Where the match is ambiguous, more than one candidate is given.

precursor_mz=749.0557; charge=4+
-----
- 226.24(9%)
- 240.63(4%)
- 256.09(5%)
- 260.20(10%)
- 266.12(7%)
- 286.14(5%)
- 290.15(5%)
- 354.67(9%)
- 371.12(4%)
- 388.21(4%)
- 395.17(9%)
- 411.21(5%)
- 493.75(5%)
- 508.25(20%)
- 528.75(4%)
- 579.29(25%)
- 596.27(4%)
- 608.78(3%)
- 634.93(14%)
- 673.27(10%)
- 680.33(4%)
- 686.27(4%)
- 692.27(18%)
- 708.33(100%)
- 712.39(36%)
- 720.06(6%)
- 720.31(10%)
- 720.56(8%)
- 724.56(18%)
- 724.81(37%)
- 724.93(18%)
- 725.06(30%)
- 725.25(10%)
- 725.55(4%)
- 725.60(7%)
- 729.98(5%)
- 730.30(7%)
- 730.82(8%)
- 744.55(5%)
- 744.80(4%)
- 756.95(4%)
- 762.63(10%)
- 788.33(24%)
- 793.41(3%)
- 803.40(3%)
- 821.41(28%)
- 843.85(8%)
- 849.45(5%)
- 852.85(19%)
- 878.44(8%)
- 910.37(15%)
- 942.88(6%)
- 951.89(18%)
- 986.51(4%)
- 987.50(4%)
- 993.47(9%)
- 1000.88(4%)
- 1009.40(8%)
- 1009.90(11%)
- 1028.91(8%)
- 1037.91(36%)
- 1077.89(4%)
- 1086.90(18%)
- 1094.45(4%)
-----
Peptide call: HQEIAEIGDT[Phospho]DEDEDDDHHPPEELK, 0.99
Modifications: phosphorylation on T10
Formula: C120H178N33O55P
Precursor mass error: +1.8 ppm
Intensity explained: 79%
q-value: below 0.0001
Precursor neutral mass: 2992.194 Da
Order taken from the database: H1-Q2, E14-D15, P20-E23, L24-K25
Fragment matches: y2 260.20; b2 266.12; internal IGD 286.14; b5++ 290.15; b6++ 354.67; b3 395.17; b7++ 411.21; y8++ 493.75; b4 508.25; b5 579.29; b11-H3PO4++ 596.27; y10++ 608.78; a6 680.33; b6 708.33; y6 712.39; prec-H3PO4++++ 724.56; prec-H3PO4++++ isotope 724.81; y18+++ 724.93; prec-H3PO4++++ 2nd isotope 725.06; y12++ 730.82; prec-H2O++++ 744.55; prec-NH3++++ 744.80; y19+++ 762.63; y13++ 788.33; b7 821.41; y14-H2O++ 843.85; y7 849.45; y14++ 852.85; b8 878.44; y15++ 910.37; y16-H3PO4++ 951.89; y8 986.51; y8 isotope 987.50; b9 993.47; y16++ 1000.88; y17-H3PO4++ 1009.40; y17-H3PO4++ isotope 1009.90; y18-H3PO4++ 1037.91; y18-H2O++ 1077.89; y18++ 1086.90; y19-H3PO4++ 1094.45

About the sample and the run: Species of origin: Arabidopsis thaliana. Conditions of this sample: strain: Col-0; genotype: wild type; material: root; treatment: abscisic acid (ABA); dose: 50 µM; time: 0 min; extract: phosphopeptide enrichment (HAMMOC). Proteins were proteolysed with trypsin. Which instrument and fragmentation? Q Exactive and HCD.